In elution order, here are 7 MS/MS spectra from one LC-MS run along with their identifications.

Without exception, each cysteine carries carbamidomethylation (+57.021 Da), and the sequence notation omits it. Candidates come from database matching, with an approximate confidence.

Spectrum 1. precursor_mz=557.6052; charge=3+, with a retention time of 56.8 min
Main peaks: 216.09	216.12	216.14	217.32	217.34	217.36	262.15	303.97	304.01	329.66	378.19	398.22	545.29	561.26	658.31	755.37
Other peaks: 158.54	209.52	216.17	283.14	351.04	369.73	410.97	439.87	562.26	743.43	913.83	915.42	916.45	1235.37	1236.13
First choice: FIHFPGESPPPSDSR with an M+1 precursor
ID confidence: 0.90
Runners-up: n/a
Explained intensity: 38%
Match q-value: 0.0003
Order taken from the database: F1-H3, P5-S8, P11-D13, S14-R15
Peaks accounted for:
- 262.15: y2
- 329.66: y6(2+)
- 378.19: y7(2+)
- 398.22: b3
- 545.29: b4
- 561.26: y5
- 658.31: y6
- 755.37: y7

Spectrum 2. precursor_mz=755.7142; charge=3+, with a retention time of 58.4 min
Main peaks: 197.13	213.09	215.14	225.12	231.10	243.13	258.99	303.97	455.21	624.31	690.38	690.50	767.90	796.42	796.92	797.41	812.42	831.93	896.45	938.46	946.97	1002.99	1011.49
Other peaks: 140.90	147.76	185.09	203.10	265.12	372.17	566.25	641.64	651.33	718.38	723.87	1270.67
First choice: EIETEAGVNLAELRDPQHDK with an M+1 precursor
ID confidence: 0.90
Runners-up: n/a
Explained intensity: 71%
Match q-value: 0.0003
Order taken from the database: E1-I2, N9-D15, P16-K20
Peaks accounted for:
- 185.09: DP-28 internal
- 203.10: ET-28 internal
- 213.09: DP internal
- 215.14: a2
- 225.12: b2-18
- 231.10: ET internal
- 243.13: b2
- 372.17: b3
- 455.21: b4-18
- 624.31: y5
- 718.38: y12(2+)
- 767.90: y13(2+)
- 796.42: y14(2+)
- 796.92: y14(2+) M+1
- 831.93: y15(2+)
- 896.45: y16(2+)
- 938.46: y17-17(2+)
- 946.97: y17(2+)
- 1002.99: y18-17(2+)
- 1011.49: y18(2+)

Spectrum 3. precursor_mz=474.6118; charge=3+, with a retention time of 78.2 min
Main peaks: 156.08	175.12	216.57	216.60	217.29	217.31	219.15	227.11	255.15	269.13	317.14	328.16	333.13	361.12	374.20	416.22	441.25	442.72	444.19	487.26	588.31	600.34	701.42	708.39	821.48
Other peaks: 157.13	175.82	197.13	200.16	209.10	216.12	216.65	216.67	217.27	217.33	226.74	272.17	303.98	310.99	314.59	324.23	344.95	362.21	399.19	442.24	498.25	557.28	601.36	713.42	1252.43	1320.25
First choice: VPVSDPLLLAGSPR with an M+1 precursor
ID confidence: 0.99
Runners-up: n/a
Explained intensity: 25%
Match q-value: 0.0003
Order taken from the database: V1-P2, V3-D5, P6-L7, G11-S12
Peaks accounted for:
- 175.12: y1
- 197.13: b2
- 255.15: y2-17
- 272.17: y2
- 324.23: PLL internal
- 399.19: y4-17
- 416.22: y4
- 487.26: y5
- 498.25: b5
- 600.34: y6
- 708.39: b7
- 713.42: y7
- 821.48: b8

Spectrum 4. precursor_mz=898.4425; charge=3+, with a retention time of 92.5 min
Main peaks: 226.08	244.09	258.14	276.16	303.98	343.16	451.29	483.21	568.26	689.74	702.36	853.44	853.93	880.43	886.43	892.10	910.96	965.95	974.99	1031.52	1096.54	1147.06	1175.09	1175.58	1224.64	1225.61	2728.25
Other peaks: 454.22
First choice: ENVGTEIQDFRPHFAGEIFLDEK with an M+2 precursor
ID confidence: 0.90
Runners-up: n/a
Explained intensity: 54%
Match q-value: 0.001
Order taken from the database: E1-N2, G4-E6, F10-D21, E22-K23
Peaks accounted for:
- 226.08: b2-18
- 244.09: b2
- 258.14: y2-18
- 276.16: y2
- 343.16: b3
- 483.21: b5-18
- 853.44: y14(2+)
- 892.10: precursor-17(3+)
- 910.96: y15(2+)
- 974.99: y16(2+)
- 1031.52: y17(2+)
- 1175.09: y20(2+)
- 1175.58: y20(2+) M+1

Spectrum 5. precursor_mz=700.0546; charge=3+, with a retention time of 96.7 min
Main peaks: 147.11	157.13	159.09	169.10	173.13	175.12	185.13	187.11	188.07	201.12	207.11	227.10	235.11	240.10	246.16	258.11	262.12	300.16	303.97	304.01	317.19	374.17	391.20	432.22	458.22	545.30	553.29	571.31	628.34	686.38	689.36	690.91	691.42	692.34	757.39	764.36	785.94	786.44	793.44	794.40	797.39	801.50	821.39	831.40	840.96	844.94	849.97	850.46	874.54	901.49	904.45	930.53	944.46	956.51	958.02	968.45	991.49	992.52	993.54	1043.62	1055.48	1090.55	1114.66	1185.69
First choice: IADVQAQWAALEQLASVRK with an M+1 precursor
ID confidence: 0.99
Runners-up: n/a
Explained intensity: 21%
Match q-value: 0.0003
Order taken from the database: A6-Q7, Q13-R18
Peaks accounted for:
- 147.11: y1
- 157.13: a2
- 159.09: imm W
- 185.13: b2
- 300.16: b3
- 686.38: y12(2+)
- 785.94: y14(2+)
- 786.44: y14(2+) M+1
- 801.50: y7
- 840.96: y15-18(2+)
- 849.97: y15(2+)
- 930.53: y8
- 992.52: y18(2+)
- 1043.62: y9
- 1114.66: y10
- 1185.69: y11

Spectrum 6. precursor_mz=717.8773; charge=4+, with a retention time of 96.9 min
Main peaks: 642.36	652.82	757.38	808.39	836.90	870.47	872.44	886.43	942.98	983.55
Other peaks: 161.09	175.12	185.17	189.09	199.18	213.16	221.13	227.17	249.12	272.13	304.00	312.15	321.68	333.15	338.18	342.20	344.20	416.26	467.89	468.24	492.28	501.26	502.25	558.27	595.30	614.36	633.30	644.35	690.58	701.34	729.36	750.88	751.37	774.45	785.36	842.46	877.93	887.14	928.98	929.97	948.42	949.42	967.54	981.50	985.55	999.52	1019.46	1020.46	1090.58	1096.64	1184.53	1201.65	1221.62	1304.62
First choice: RDFVDRVDSVDPVDGVILIDPEQLR with an M+1 precursor
ID confidence: 0.99
Runners-up: n/a
Explained intensity: 79%
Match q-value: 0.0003
Order taken from the database: R1-D2, F3-D5, R6-D8, S9-V10, P21-E22, Q23-L24
Peaks accounted for:
- 175.12: y1
- 185.17: VI-28 internal
- 199.18: IL-28 internal
- 213.16: VI internal
- 227.17: IL internal
- 272.13: b2
- 312.15: VDP internal
- 321.68: y5(2+)
- 342.20: LID internal
- 416.26: y3
- 467.89: b12(3+)
- 492.28: y8(2+)
- 502.25: b8(2+)
- 558.27: b15(3+)
- 595.30: b10(2+)
- 633.30: b5
- 642.36: y5
- 652.82: b11(2+)
- 701.34: b12(2+)
- 750.88: b13(2+)
- 751.37: b13(2+) M+1
- 757.38: y6
- 808.39: b14(2+)
- 836.90: b15(2+)
- 870.47: y7
- 886.43: b16(2+)
- 942.98: b17(2+)
- 983.55: y8
- 999.52: b18(2+)
- 1096.64: y9
- 1304.62: b11

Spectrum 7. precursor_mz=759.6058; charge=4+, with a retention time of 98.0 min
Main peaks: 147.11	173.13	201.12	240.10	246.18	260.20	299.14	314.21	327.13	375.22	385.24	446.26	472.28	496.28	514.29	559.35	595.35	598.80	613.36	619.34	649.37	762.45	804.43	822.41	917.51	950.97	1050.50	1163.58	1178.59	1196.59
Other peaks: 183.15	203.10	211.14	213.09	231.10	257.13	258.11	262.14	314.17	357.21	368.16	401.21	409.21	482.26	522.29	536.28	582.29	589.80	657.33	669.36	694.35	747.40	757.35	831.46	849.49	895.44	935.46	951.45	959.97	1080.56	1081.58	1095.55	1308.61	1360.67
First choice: YYSLTEMTEQEQQQLIDEHFLFDK
ID confidence: 0.90
Runners-up: n/a
Explained intensity: 23%
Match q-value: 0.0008
Order taken from the database: S3-E6, M7-Q10, E11-L15, E18-H19
Peaks accounted for:
- 147.11: y1
- 262.14: y2
- 299.14: a2
- 327.13: b2
- 409.21: y3
- 522.29: y4
- 582.29: y9(2+)
- 669.36: y5
- 694.35: y11-17(2+)
- 757.35: b6
- 822.41: y13-17(2+)
- 895.44: y14(2+)
- 935.46: y7
- 950.97: y15-17(2+)
- 1050.50: y8
- 1163.58: y9

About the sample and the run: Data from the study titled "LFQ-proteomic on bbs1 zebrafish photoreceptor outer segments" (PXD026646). The sample was obtained from Danio rerio. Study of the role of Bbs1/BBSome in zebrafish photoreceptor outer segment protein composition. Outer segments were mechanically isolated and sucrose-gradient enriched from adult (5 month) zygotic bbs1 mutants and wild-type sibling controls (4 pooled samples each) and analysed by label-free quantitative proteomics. Outer segments isolated from dissected retinae, sucrose gradient enrichment, iST kit digestion (trypsin), iRT spike-in; nanoLC C18 (M-Class) on Q Exactive HF-X, DDA top20 HCD, label-free quantification. Sample details: material: photoreceptor outer segments (retina); genotype: bbs1 knockout; time: adult, 5 months; extract: sucrose gradient enriched outer segments. Protease used: trypsin. Fragmentation | HCD.